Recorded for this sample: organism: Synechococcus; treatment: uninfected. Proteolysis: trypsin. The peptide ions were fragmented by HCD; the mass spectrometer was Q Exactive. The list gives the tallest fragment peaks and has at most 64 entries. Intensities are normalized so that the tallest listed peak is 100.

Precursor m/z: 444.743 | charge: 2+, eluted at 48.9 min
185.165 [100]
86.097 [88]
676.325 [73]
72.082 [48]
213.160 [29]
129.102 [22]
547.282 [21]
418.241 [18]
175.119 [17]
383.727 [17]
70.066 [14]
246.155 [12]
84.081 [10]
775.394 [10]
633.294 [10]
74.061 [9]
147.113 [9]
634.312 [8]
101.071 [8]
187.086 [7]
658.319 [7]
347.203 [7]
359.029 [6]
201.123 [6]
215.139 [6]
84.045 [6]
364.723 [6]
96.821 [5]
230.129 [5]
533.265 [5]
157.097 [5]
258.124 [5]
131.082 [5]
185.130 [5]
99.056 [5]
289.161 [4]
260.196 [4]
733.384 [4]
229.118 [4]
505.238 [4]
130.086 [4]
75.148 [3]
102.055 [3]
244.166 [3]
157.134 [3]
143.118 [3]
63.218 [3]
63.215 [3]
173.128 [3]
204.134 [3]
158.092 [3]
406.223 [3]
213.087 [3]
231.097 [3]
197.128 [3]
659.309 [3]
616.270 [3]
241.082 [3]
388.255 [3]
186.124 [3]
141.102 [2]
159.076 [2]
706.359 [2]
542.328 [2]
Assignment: LVEEATAR
Estimated confidence: very strong
Modified residues: none; Intensity explained: 66%; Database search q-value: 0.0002; Neutral mass: 887.471 Da; Order not shown by the fragments: none
Explained peaks:
175.119 → y1
246.155 → y2
347.203 → y3
418.241 → y4
547.282 → y5
676.325 → y6
775.394 → y7
213.160 → b2
158.092 → y1-NH3
658.319 → y6-H2O
185.165 → a2
201.123 → int(VE-CO)
229.118 → int(VE)
72.082 → imm V
74.061 → imm T
84.045 → imm E-H2O
86.097 → imm L/I
102.055 → imm E